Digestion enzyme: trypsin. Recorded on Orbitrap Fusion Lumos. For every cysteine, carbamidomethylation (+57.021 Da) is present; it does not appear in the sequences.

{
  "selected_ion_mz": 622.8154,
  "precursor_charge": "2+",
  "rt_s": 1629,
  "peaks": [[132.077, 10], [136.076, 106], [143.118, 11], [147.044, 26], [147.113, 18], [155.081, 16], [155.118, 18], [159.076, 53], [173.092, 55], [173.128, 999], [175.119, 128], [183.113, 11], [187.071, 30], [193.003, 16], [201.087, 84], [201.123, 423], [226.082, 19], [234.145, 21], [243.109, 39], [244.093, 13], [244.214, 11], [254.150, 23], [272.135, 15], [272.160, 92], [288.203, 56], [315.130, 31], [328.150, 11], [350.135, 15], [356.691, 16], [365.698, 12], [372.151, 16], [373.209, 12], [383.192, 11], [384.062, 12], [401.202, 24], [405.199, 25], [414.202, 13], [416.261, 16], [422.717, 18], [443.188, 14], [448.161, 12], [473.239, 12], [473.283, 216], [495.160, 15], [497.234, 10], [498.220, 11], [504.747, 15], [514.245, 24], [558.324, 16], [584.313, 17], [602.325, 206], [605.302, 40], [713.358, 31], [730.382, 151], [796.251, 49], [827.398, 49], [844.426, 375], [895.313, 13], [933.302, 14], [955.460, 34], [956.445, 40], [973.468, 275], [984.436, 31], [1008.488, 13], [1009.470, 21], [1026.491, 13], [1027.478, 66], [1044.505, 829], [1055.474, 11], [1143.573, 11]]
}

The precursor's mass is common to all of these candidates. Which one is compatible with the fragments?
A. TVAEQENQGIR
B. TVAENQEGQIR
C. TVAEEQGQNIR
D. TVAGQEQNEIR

Which one? B, TVAENQEGQIR. For the b and y ions, the match counts are 11 for A, 15 for B, 10 for C and 7 for D.

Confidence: 0.99
Assignments:
m/z 175.119: y1 +R
m/z 288.203: y2 +I
m/z 416.261: y3 +Q
m/z 473.283: y4 +G
m/z 602.325: y5 +E
m/z 730.382: y6 +Q
m/z 365.698: y6++
m/z 844.426: y7 +N
m/z 422.717: y7++
m/z 973.468: y8 +E
m/z 1044.505: y9 +A
m/z 1143.573: y10 +V
m/z 201.123: b2 +TV
m/z 272.160: b3 +A
m/z 401.202: b4 +E
m/z 584.313: y5-H2O
m/z 713.358: y6-NH3
m/z 356.691: y6-H2O++
m/z 827.398: y7-NH3
m/z 414.202: y7-NH3++
m/z 955.460: y8-H2O
m/z 956.445: y8-NH3
m/z 1026.491: y9-H2O
m/z 1027.478: y9-NH3
m/z 514.245: y9-NH3++
m/z 183.113: b2-H2O
m/z 254.150: b3-H2O
m/z 383.192: b4-H2O
m/z 497.234: b5-H2O
m/z 498.220: b5-NH3
m/z 173.128: a2
m/z 373.209: a4
m/z 159.076: internal-EG-CO
m/z 173.092: internal-AE-CO
m/z 187.071: internal-EG
m/z 201.087: internal-AE
m/z 226.082: internal-EN-H2O
m/z 243.109: internal-NQ
m/z 244.093: internal-EN
m/z 315.130: internal-AEN
m/z 372.151: internal-ENQ
m/z 443.188: internal-AENQ